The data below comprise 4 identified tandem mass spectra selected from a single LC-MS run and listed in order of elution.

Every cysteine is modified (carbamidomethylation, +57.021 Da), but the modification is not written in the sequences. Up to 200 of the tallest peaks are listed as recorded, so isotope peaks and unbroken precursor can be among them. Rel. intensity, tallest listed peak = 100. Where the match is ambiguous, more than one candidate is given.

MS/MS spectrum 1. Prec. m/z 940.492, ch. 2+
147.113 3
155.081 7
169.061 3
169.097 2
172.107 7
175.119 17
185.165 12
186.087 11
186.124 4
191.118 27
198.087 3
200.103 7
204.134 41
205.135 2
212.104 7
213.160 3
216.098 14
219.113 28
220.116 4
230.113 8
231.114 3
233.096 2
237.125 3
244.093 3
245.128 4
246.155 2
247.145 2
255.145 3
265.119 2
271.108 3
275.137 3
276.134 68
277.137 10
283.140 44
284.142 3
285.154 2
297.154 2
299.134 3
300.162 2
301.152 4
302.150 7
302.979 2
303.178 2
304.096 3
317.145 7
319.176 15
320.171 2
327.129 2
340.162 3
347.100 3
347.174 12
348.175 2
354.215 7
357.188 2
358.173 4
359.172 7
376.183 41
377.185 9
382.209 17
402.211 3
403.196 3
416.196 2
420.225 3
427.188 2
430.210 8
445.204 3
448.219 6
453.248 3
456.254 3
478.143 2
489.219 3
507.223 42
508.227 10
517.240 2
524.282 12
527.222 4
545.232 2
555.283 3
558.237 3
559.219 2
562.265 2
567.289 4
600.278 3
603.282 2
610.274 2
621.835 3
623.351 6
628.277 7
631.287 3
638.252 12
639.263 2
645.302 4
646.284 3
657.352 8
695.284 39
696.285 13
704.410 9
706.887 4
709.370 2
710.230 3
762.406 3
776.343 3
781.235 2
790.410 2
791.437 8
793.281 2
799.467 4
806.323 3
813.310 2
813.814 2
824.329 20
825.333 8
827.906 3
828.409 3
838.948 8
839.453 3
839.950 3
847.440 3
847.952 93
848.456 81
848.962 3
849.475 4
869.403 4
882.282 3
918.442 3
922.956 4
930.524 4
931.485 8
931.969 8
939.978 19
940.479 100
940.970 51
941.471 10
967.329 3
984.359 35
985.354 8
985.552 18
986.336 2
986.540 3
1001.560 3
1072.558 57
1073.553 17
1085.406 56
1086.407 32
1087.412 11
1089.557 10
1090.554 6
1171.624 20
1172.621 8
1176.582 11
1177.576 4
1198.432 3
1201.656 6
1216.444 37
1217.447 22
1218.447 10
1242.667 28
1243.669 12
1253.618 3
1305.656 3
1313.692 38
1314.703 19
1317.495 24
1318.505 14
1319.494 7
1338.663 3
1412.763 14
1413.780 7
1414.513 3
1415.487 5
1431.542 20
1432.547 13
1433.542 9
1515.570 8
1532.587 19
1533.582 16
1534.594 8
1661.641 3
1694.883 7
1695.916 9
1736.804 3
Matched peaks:
m/z 847.952: y17 2+
m/z 848.456: y17 2+ iso1
m/z 1072.558: y10
m/z 283.140: b3
m/z 1313.692: y13
m/z 1242.667: y12
m/z 1171.624: y11
m/z 1314.703: y13 iso1
m/z 1073.553: y10 iso1
m/z 175.119: y1
m/z 382.209: internal-PGQV
m/z 1412.763: y14
m/z 524.282: internal-PGQVAA
m/z 1243.669: y12 iso1
m/z 1176.582: b13
m/z 186.087: b2
m/z 1089.557: b12
m/z 704.410: y6
m/z 791.437: y7
m/z 931.485: parent-H2O 2+
m/z 1172.621: y11 iso1
m/z 657.352: y13 2+
m/z 838.948: y17-H2O 2+
m/z 931.969: parent-NH3 2+
m/z 1694.883: y17
m/z 1090.554: b12 iso1
m/z 567.289: b6
m/z 1177.576: b13 iso1
m/z 706.887: y14 2+
m/z 255.145: a3
m/z 453.248: internal-PGQVA
m/z 340.162: b4
m/z 839.453: y17-H2O 2+ iso1
m/z 848.962: y17 2+ iso2
m/z 839.950: y17-H2O 2+ iso2
m/z 169.061: b2-NH3
m/z 284.142: b3 iso1
m/z 762.406: y15-NH3 2+
m/z 621.835: y12 2+
m/z 709.370: b8
m/z 285.154: internal-GQV
Proposed sequence: GQPGQVAAVSHGSPATLFR
Assignment confidence: 99%
Competing matches: none
Modified residues: none
Molecular formula: C82H130N26O25
Theoretical neutral mass: 1878.9700 Da
Probably mixed in: FAGATNTMTCEGMMGDGK [z=2] - y1 147.113, y2 204.134, b2 219.113, b3 276.134, b4 347.174, y4 376.183, b5 448.219, y5 507.223, b6 562.265, y7 695.284, y8 824.329, y9 984.359, y10 1085.406, y11 1216.444, y12 1317.495, y13 1431.542, y14 1532.587

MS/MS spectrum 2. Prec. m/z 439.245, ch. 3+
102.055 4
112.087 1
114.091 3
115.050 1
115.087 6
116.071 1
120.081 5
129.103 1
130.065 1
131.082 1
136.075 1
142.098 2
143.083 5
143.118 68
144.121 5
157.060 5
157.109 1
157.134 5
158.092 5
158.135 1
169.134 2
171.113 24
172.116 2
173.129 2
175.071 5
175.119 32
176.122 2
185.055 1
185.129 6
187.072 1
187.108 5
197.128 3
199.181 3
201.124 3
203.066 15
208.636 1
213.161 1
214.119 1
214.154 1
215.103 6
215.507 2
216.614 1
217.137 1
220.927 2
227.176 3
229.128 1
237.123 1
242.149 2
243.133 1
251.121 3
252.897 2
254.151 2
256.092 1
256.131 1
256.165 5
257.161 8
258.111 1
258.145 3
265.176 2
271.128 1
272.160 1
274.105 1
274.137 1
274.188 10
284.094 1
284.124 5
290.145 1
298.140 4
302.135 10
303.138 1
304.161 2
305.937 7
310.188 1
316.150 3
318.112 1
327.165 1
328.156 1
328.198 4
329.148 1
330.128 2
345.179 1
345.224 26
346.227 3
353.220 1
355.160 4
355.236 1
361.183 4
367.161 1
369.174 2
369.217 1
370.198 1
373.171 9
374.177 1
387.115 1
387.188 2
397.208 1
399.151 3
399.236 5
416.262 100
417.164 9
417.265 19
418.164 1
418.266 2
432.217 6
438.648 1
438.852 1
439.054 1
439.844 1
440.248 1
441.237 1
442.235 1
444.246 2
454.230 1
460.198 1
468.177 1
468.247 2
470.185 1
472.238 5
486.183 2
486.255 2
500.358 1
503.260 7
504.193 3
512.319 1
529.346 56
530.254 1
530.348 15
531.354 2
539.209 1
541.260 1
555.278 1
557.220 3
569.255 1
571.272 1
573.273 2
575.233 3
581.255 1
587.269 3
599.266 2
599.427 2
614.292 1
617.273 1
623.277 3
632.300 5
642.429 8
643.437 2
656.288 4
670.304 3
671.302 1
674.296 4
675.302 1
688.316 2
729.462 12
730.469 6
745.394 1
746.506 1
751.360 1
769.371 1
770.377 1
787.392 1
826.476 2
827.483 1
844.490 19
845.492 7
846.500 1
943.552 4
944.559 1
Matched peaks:
m/z 416.262: y4
m/z 143.118: a2
m/z 529.346: y5
m/z 175.119: y1
m/z 345.224: y3
m/z 171.113: b2
m/z 417.265: y4 iso1
m/z 844.490: y8
m/z 530.348: y5 iso1
m/z 203.066: internal-SD
m/z 729.462: y7
m/z 302.135: internal-VSD
m/z 274.188: y2
m/z 373.171: b4
m/z 417.164: internal-SDVD
m/z 257.161: y2-NH3
m/z 642.429: y6
m/z 845.492: y8 iso1
m/z 185.129: internal-IA
m/z 115.087: internal-AA-CO
m/z 215.103: internal-DV
m/z 730.469: y7 iso1
m/z 144.121: a2 iso1
m/z 143.083: internal-AA
m/z 187.108: internal-VS
m/z 158.092: y1-NH3
m/z 284.124: internal-VSD-H2O
m/z 256.165: internal-IAA
m/z 157.134: internal-IA-CO
m/z 399.236: y4-NH3
m/z 175.071: internal-SD-CO
m/z 472.238: b5
m/z 298.140: internal-DSL-H2O
m/z 674.296: b7
m/z 656.288: b7-H2O
m/z 355.160: b4-H2O
m/z 328.198: y3-NH3
m/z 943.552: y9
m/z 316.150: internal-DSL
m/z 346.227: y3 iso1
m/z 201.124: internal-SL
m/z 258.145: b3
m/z 587.269: b6
m/z 199.181: internal-LI-CO
m/z 227.176: internal-LI
m/z 173.129: internal-SL-CO
m/z 643.437: y6 iso1
m/z 265.176: y5 2+
m/z 444.246: a5
m/z 176.122: y1 iso1
m/z 330.128: internal-DVD
m/z 418.266: y4 iso2
m/z 826.476: y8-H2O
m/z 172.116: b2 iso1
m/z 531.354: y5 iso2
m/z 242.149: internal-AAV
m/z 454.230: b5-H2O
m/z 944.559: y9 iso1
m/z 512.319: y5-NH3
m/z 418.164: internal-SDVD iso1
m/z 112.087: imm(R-NH3)
m/z 769.371: b8-H2O
m/z 846.500: y8 iso2
m/z 345.179: a4
m/z 569.255: b6-H2O
m/z 303.138: internal-VSD iso1
m/z 374.177: b4 iso1
m/z 208.636: y4 2+
m/z 675.302: b7 iso1
m/z 827.483: y8-H2O iso1
m/z 157.109: y1-H2O
m/z 185.055: internal-SD-H2O
m/z 770.377: b8-H2O iso1
m/z 355.236: internal-IAAV
m/z 158.135: internal-IA-CO iso1
Proposed sequence: AVSDVDSLIAAVR
Assignment confidence: 99%
Competing matches: none
Modified residues: none
Molecular formula: C56H98N16O20
Theoretical neutral mass: 1314.7143 Da

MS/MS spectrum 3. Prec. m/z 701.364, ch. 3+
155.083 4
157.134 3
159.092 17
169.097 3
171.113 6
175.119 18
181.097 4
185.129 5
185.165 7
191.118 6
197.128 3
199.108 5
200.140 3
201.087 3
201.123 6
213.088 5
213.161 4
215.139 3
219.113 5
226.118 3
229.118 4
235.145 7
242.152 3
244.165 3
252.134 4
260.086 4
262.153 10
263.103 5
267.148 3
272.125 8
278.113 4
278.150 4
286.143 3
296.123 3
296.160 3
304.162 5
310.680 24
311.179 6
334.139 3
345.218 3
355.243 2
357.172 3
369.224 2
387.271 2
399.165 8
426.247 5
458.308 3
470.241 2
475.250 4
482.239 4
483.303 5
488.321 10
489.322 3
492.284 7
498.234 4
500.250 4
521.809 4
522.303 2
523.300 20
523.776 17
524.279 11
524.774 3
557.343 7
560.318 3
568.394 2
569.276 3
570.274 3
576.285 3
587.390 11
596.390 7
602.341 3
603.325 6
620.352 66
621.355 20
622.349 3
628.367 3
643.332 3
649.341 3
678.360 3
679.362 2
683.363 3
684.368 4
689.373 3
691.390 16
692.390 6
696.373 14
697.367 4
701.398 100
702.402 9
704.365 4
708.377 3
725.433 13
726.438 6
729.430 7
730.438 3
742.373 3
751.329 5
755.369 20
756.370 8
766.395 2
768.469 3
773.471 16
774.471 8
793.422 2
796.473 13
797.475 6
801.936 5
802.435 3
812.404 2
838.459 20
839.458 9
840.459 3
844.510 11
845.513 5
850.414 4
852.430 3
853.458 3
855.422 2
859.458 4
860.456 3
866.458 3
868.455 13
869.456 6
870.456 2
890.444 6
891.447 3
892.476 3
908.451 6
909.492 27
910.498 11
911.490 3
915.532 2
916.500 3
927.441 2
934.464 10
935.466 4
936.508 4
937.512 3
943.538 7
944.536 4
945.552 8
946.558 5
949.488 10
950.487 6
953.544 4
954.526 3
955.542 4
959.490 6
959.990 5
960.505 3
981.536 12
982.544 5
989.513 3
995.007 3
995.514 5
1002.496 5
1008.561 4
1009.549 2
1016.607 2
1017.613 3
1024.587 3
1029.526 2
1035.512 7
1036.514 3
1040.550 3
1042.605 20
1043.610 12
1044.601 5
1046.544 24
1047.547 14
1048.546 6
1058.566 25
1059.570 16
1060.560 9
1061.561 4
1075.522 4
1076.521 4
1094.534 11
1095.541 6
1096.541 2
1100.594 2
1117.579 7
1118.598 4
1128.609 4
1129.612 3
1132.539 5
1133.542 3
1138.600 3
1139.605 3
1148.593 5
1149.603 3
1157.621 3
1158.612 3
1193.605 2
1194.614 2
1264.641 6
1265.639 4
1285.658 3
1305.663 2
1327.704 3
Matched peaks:
m/z 620.352: y6
m/z 909.492: y9
m/z 310.680: y6 2+
m/z 838.459: y8
m/z 523.300: y5
m/z 621.355: y6 iso1
m/z 175.119: y1
m/z 159.092: imm(W)
m/z 691.390: y7
m/z 696.373: b7
m/z 910.498: y9 iso1
m/z 1094.534: b10
m/z 262.153: y5 2+
m/z 839.458: y8 iso1
m/z 399.165: internal-PDW
m/z 492.284: internal-PPTPV
m/z 1095.541: b10 iso1
m/z 890.444: b9-H2O
m/z 692.390: y7 iso1
m/z 1264.641: b12
m/z 603.325: y6-NH3
m/z 908.451: b9
m/z 311.179: y6 2+ iso1
m/z 426.247: y4
m/z 1265.639: b12 iso1
m/z 278.150: internal-PPT-H2O
m/z 482.239: b5-H2O
m/z 1008.561: y10
m/z 498.234: internal-VPDW
m/z 500.250: b5
m/z 252.134: internal-GPP
m/z 296.160: internal-PPT
m/z 569.276: internal-PDWVA
m/z 840.459: y8 iso2
m/z 892.476: y9-NH3
m/z 678.360: b7-H2O
m/z 891.447: b9-H2O iso1
m/z 1193.605: b11
m/z 1096.541: b10 iso2
m/z 1194.614: b11 iso1
m/z 369.224: y3
m/z 679.362: b7-H2O iso1
m/z 793.422: b8
Proposed sequence: FGPPTPVPDWVAFAPPGPPR
Assignment confidence: 99%
Competing matches: none
Modified residues: none
Molecular formula: C103H144N24O24
Theoretical neutral mass: 2101.0785 Da
Probably mixed in: RVVQLEAFDPTAWVTIVR [z=3] - b3 355.243, y3 387.271, b4 483.303, y4 488.321, y5 587.390, b5 596.390, b6 725.433, y6 773.471, b7 796.473, y7 844.510, b8 943.538, y8 945.552, y9 1042.605, b9 1058.566, b12 1327.704

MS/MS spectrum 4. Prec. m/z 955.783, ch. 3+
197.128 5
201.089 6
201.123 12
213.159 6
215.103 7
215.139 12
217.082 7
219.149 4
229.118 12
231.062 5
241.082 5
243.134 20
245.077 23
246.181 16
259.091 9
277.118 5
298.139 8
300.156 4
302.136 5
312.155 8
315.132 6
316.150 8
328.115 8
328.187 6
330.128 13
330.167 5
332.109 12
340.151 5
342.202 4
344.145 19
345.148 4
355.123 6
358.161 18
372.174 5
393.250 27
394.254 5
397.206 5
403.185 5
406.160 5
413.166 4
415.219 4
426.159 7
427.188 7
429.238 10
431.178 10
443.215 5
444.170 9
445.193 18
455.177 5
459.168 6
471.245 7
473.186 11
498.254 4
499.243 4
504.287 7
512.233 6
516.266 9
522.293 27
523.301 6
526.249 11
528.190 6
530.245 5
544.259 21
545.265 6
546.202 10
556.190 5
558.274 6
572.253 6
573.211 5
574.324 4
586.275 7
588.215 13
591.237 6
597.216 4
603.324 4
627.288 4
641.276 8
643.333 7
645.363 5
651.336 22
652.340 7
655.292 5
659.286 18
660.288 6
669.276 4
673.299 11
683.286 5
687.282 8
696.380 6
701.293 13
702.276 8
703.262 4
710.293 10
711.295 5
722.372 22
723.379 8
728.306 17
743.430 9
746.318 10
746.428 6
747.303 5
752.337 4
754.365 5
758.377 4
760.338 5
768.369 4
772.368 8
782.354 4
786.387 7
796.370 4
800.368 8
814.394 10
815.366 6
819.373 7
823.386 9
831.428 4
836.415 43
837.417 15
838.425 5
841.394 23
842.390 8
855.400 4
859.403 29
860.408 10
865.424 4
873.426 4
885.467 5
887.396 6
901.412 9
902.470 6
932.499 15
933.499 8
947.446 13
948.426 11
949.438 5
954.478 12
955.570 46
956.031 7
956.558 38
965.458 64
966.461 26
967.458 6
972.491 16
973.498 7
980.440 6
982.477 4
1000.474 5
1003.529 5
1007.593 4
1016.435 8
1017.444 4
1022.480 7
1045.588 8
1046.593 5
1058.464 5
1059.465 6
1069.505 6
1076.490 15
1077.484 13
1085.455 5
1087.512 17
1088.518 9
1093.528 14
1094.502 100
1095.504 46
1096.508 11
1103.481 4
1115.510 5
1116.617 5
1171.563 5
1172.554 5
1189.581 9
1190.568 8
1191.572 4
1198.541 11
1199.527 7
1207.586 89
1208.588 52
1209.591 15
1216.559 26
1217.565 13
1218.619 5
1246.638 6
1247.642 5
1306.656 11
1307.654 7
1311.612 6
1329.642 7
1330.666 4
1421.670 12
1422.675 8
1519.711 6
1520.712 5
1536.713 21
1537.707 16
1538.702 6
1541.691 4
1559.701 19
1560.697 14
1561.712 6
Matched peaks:
m/z 1094.502: y9
m/z 1207.586: y10
m/z 965.458: y8
m/z 1208.588: y10 iso1
m/z 1095.504: y9 iso1
m/z 836.415: y7
m/z 859.403: b8
m/z 393.250: y3
m/z 522.293: y4
m/z 1216.559: b11
m/z 966.461: y8 iso1
m/z 245.077: internal-ED
m/z 841.394: b8-H2O
m/z 722.372: y6
m/z 651.336: y5
m/z 1536.713: y13
m/z 544.259: b5
m/z 243.134: internal-EI
m/z 344.145: internal-EDV
m/z 1559.701: b14
m/z 659.286: b6
m/z 445.193: b4
m/z 358.161: internal-LDE
m/z 728.306: b7-H2O
m/z 1087.512: b10
m/z 972.491: b9
m/z 1537.707: y13 iso1
m/z 246.181: y2
m/z 837.417: y7 iso1
m/z 1209.591: y10 iso2
m/z 1076.490: y9-H2O
m/z 1560.697: b14 iso1
m/z 330.128: internal-DVD
m/z 1217.565: b11 iso1
m/z 201.123: b2
m/z 1421.670: y12
m/z 332.109: internal-SED
m/z 215.139: internal-EI-CO
m/z 229.118: internal-LD
m/z 1096.508: y9 iso2
m/z 1198.541: b11-H2O
m/z 526.249: b5-H2O
m/z 473.186: internal-DEID
m/z 948.426: y8-NH3
m/z 1306.656: y11
m/z 431.178: internal-SEDV
m/z 746.318: b7
m/z 860.408: b8 iso1
m/z 429.238: internal-DSLL
m/z 1189.581: y10-H2O
m/z 516.266: a5
m/z 1088.518: b10 iso1
m/z 259.091: internal-EE
m/z 444.170: internal-EENA
m/z 298.139: internal-DSL-H2O
m/z 1190.568: y10-NH3
m/z 641.276: b6-H2O
m/z 316.150: internal-DSL
m/z 312.155: b3-H2O
m/z 842.390: b8-H2O iso1
m/z 1422.675: y12 iso1
m/z 723.379: y6 iso1
m/z 973.498: b9 iso1
m/z 1329.642: b12
m/z 652.340: y5 iso1
m/z 1307.654: y11 iso1
m/z 471.245: internal-LLDE
m/z 217.082: internal-SE
m/z 504.287: y4-H2O
m/z 215.103: internal-DV
m/z 1069.505: b10-H2O
m/z 545.265: b5 iso1
m/z 1538.702: y13 iso2
m/z 967.458: y8 iso2
m/z 660.288: b6 iso1
m/z 1561.712: b14 iso2
m/z 315.132: internal-ENA
m/z 213.159: internal-VL
m/z 523.301: y4 iso1
m/z 328.187: internal-DVL
m/z 760.338: y13-NH3 2+
m/z 231.062: internal-DD
m/z 241.082: internal-EE-H2O
m/z 340.151: internal-LDE-H2O
m/z 372.174: internal-LEE
m/z 406.160: internal-EEF
m/z 443.215: internal-IDDV
m/z 838.425: y7 iso2
m/z 197.128: y3 2+
m/z 394.254: y3 iso1
m/z 330.167: b3
m/z 277.118: internal-EF
m/z 302.136: internal-VDS
m/z 1191.572: y10-NH3 iso1
m/z 342.202: internal-LLD
m/z 415.219: internal-VDSL
m/z 1541.691: b14-H2O
m/z 345.148: internal-EDV iso1
Proposed sequence: LSEDVDSLLDEIDDVLEENAEEFVK
Assignment confidence: 99%
Competing matches: none
Modified residues: none
Molecular formula: C123H193N27O51
Theoretical neutral mass: 2864.3339 Da
Probably mixed in: AEIDHWIDLPDDVQTALWTAAATVGR [z=3] - b2 201.089, b6 752.337, b7 865.424, y9 932.499, b9 1093.528, y11 1116.617, b13 1519.711

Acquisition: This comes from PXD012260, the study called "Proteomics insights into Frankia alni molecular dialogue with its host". Organism(s): Frankia alni ACN14a. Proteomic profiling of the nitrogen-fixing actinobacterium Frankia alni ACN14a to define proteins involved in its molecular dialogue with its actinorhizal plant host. Digestion enzyme: trypsin. Tandem mass spectra were obtained on Q Exactive.